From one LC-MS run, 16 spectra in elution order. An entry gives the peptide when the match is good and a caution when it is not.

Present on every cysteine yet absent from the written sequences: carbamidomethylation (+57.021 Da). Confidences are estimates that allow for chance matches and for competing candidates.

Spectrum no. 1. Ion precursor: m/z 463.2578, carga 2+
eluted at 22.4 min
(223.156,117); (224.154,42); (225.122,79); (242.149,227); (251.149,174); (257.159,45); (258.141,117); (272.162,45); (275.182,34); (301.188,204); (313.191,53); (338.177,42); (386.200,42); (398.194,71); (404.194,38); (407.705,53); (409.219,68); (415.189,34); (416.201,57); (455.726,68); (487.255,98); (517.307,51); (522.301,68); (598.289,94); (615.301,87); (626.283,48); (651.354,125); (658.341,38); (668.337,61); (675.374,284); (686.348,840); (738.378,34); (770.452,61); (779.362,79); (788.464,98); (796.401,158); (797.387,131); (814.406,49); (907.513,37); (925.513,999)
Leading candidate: HLSAIEQK
How sure: probable
Other candidates: -
Modified residues: none
Backbone bonds with an ion: 6 of 7
Explained peaks: y4 = 517.31 | y6 = 675.37 | y7 = 788.46 | b2 = 251.15 | b3 = 338.18 | b4 = 409.22 | b5 = 522.30 | b6 = 651.35 | y2-NH3 = 258.14 | y3-H2O = 386.20 | y6-NH3 = 658.34 | y7-H2O = 770.45 | a2 = 223.16 | p = 925.51 | LSA internal = 272.16
Probably mixed in: LQAQADGPK/2 at m/z 464.25, with b2 = 242.15 | y3 = 301.19 | y5 = 487.26 | y7 = 686.35 | y8 = 814.41

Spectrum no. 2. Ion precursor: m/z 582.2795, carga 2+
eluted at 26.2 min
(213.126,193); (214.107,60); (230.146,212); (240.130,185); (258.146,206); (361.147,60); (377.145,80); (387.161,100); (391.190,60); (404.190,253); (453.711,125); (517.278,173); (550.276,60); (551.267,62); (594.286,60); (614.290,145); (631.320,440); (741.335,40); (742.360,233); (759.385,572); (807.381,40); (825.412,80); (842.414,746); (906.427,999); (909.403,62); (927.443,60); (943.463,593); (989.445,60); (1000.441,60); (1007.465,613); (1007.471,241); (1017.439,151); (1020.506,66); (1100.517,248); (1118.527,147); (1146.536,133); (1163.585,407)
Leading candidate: no reliable match

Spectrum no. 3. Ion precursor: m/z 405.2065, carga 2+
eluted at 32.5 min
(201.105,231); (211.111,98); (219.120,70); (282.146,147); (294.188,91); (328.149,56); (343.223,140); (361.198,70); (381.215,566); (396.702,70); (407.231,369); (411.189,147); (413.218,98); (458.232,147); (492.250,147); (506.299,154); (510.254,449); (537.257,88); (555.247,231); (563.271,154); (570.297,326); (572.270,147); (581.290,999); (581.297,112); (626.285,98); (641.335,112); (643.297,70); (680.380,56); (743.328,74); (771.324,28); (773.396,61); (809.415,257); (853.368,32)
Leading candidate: EVAESFK
How sure: likely
Other candidates: -
Explained peaks: y3 = 381.22 | y4 = 510.25 | y5 = 581.29 | y4-H2O = 492.25 | b2-H2O = 211.11 | b3-H2O = 282.15 | b4-H2O = 411.19

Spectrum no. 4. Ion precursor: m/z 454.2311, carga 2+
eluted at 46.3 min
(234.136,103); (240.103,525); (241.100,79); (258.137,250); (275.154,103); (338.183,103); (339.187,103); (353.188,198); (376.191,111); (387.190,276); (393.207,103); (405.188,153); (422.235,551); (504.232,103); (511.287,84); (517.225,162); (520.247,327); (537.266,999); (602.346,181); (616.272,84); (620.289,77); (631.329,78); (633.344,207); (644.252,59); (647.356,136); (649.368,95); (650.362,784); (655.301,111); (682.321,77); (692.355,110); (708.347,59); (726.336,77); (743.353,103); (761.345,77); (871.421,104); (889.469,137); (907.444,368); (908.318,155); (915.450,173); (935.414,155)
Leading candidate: EQLDFQK
How sure: likely
Other candidates: -
Explained peaks: y3 = 422.24 | y4 = 537.27 | y5 = 650.36 | b6 = 761.35 | y4-NH3 = 520.25 | b3-H2O = 353.19 | b5-NH3 = 616.27

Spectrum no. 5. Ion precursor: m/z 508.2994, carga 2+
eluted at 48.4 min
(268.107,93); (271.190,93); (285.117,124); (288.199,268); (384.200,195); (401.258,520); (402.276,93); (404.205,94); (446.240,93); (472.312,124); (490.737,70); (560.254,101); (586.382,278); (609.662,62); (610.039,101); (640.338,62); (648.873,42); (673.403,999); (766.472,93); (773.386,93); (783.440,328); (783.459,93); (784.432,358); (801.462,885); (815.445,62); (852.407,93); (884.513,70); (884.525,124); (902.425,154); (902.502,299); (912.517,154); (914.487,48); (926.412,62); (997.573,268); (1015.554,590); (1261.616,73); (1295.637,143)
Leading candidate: LTQSNAILR
How sure: probable
Other candidates: -
Modified residues: none
Backbone bonds with an ion: 4 of 8
Explained peaks: y2 = 288.20 | y6 = 673.40 | y7 = 801.46 | y8 = 902.50 | y7-H2O = 783.44 | y7-NH3 = 784.43

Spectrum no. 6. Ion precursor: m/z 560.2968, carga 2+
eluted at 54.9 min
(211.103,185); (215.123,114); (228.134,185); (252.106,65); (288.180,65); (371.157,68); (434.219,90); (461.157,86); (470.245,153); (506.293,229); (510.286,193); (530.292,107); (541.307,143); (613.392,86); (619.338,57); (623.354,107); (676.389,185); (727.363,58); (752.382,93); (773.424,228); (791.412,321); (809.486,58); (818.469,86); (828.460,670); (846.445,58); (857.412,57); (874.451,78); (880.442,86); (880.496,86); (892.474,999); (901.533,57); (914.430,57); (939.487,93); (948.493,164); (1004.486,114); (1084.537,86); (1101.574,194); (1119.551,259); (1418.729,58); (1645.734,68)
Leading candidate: unknown

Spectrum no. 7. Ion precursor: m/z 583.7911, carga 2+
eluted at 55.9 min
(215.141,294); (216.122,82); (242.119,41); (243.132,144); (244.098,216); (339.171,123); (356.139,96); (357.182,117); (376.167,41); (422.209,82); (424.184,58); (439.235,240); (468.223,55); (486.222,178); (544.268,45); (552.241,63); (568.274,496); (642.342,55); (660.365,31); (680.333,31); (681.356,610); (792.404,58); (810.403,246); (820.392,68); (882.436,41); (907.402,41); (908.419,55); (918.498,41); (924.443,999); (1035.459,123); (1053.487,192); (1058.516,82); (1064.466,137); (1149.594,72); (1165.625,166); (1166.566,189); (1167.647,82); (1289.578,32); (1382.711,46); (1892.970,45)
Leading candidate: LENEIETYR
How sure: confident
Other candidates: -
Modified residues: none
Backbone bonds with an ion: 6 of 8
Explained peaks: y3 = 439.24 | y4 = 568.27 | y5 = 681.36 | y6 = 810.40 | y7 = 924.44 | y8 = 1053.49 | b2 = 243.13 | b3 = 357.18 | b4 = 486.22 | y3-NH3 = 422.21 | y6-H2O = 792.40 | y7-NH3 = 907.40 | y8-H2O = 1035.46 | b3-H2O = 339.17 | a2 = 215.14 | p = 1166.57

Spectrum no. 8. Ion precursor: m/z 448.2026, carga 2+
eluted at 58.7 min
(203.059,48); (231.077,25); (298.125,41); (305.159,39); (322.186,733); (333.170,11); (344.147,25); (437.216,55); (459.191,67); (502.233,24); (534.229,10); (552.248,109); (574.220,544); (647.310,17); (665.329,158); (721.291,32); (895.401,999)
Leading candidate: not identified

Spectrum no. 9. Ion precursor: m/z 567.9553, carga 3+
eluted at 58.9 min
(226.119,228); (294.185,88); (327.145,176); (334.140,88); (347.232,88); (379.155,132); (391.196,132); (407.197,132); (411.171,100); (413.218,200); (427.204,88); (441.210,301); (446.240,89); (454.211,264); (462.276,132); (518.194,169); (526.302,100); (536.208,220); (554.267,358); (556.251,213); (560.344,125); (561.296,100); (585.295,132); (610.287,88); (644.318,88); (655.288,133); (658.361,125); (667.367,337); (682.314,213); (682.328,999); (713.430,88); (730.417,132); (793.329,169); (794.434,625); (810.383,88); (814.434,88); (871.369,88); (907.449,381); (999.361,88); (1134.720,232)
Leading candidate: IPDEVLQPQPGDHEK
How sure: likely
Other candidates: -
Explained peaks: y3 = 413.22 | y6 = 682.31 | y7 = 810.38 | y8²⁺ = 454.21 | b6 = 667.37

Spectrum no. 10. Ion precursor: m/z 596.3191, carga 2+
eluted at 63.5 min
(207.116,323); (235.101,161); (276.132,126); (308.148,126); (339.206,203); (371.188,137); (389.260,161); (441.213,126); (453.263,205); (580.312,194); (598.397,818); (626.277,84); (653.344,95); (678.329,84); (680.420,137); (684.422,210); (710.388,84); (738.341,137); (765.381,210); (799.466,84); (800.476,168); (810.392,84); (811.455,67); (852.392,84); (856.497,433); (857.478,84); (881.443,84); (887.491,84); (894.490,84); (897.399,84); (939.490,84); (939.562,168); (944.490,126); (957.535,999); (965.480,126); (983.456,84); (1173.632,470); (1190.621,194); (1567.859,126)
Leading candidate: AYTGSNPIQIK
How sure: probable
Other candidates: -
Modified residues: none
Backbone bonds with an ion: 4 of 10
Explained peaks: y5 = 598.40 | y7 = 799.47 | y8 = 856.50 | y9 = 957.54 | a2 = 207.12

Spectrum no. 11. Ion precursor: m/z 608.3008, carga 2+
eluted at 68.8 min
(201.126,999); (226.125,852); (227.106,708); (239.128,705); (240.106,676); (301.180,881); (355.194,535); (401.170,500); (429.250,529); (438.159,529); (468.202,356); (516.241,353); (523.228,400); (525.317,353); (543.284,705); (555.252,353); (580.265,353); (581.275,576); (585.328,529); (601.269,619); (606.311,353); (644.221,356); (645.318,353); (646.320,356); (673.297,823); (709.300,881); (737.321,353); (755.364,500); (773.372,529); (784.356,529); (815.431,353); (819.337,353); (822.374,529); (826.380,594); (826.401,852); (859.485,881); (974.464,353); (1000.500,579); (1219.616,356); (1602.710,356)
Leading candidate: no peptide assigned

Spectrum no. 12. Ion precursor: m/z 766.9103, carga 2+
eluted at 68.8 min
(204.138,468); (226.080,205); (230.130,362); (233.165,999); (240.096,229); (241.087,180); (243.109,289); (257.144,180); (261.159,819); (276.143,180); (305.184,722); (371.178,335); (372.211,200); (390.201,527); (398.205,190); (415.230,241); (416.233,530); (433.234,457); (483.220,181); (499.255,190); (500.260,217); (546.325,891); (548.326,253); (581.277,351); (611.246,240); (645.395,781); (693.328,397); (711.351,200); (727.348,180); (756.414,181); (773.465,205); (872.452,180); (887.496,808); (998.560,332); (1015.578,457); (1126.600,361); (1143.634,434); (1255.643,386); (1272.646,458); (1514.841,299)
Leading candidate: unknown

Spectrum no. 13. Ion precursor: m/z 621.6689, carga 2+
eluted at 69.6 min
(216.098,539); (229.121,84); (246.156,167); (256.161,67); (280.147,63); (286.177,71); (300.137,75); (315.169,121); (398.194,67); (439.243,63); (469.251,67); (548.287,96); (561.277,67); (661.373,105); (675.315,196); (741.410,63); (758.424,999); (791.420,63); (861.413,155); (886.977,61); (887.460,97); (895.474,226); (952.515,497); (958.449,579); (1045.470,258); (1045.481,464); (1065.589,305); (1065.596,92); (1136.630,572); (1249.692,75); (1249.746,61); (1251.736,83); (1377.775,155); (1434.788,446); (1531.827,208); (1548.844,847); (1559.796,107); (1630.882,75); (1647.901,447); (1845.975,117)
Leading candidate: unassigned

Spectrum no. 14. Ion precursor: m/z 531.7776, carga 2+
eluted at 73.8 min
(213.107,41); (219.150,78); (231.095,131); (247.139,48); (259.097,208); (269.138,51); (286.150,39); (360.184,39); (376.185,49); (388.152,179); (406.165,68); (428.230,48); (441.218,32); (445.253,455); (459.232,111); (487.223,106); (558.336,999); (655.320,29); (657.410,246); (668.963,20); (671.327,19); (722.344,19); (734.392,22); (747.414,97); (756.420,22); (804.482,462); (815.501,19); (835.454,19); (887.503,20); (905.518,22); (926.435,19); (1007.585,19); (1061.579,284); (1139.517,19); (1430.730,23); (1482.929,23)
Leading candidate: no reliable match

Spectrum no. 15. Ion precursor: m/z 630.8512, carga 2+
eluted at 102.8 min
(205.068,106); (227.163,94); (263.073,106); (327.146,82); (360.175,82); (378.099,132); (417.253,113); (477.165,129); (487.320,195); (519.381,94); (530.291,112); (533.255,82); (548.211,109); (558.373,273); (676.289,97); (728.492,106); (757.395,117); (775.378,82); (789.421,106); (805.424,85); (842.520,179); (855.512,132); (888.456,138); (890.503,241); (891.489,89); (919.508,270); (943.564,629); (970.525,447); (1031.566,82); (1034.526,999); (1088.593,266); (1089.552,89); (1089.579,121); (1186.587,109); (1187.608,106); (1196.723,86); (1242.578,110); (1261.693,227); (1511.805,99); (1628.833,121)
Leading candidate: M[Oxidation]GLTNVVLLER
How sure: possible
Other candidates: LIDDM[Oxidation]VAQVLK - unlikely
Explained peaks for the leading candidate: y3 = 417.25 | y7 = 842.52 | y8 = 943.56 | b2 = 205.07

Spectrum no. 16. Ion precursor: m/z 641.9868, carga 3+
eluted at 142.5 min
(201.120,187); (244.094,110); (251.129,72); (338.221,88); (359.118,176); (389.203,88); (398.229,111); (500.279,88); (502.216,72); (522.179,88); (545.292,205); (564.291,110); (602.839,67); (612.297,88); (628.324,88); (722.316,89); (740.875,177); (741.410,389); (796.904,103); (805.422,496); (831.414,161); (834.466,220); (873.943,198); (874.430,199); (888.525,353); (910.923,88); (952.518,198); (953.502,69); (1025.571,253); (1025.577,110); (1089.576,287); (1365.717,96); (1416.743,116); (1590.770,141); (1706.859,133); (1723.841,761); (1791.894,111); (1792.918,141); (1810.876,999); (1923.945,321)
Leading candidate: LSDQDYLHFLQM[Oxidation]LER
How sure: probable
Other candidates: -
Modified residues: oxidation on M12
Backbone bonds with an ion: 9 of 14
Explained peaks: y4 = 564.29 | y6 = 805.42 | y7 = 952.52 | y8 = 1089.58 | y8²⁺ = 545.29 | y10 = 1365.72 | y11²⁺ = 740.88 | y13 = 1723.84 | y14 = 1810.88 | b2 = 201.12 | b6 = 722.32 | y8-CH4SO = 1025.57 | y11-CH4SO = 1416.74 | y12-H2O = 1590.77 | p = 1923.95

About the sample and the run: Taxon: Xenopus laevis. The study asks which chromatin-bound and nuclear proteins interact with Polo-like kinase 1 during unperturbed DNA replication in Xenopus egg extracts. Sperm nuclei replicated in extract for 15 or 60 minutes were cross-linked, their chromatin was sheared, and it was immunoprecipitated with anti-Plk1 or pre-immune control serum before shotgun proteomics. Sample details: material: chromatin immunoprecipitate from sperm nuclei replicated in egg extract; extract: formaldehyde cross-linked chromatin immunoprecipitation, in-gel tryptic digest. enzyme=trypsin. Spectra were acquired on TripleTOF 4600.